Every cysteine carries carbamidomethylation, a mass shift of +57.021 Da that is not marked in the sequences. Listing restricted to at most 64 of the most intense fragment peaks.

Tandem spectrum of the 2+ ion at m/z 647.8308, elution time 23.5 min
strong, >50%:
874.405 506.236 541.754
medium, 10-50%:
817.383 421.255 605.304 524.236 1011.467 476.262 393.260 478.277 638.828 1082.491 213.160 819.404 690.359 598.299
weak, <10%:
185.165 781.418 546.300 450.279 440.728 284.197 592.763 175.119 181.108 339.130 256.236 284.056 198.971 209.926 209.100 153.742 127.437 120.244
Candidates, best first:
  VLAHGPDEPFGR (99%)
PTMs: none
Chemical formula: C58H87N17O17
Explained intensity: 86%
Backbone bonds with an ion: 8 of 11
Protein: DinB superfamily protein (FEAC_23520, A0A0D8FRG7)
Position in protein: 63-74
Measured neutral mass: 1293.647 Da
Stretches of unproven order: P6-D7, P9-G11
Peak annotations:
175.119	y1
476.262	y4
605.304	y5
817.383	y7
874.405	y8
1011.467	y9
506.236	y9++
1082.491	y10
541.754	y10++
598.299	y11++
213.160	b2
284.197	b3
421.255	b4
478.277	b5
690.359	b7
819.404	b8
185.165	a2
393.260	a4
450.279	a5
638.828	parent-H2O++

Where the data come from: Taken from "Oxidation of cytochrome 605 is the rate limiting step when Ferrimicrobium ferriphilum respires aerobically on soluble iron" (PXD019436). Sample species: Ferrimicrobium acidiphilum DSM 19497. Sample conditions: strain: DSM 19497; material: cells. Proteins were digested with trypsin. Setup: Orbitrap Fusion, HCD.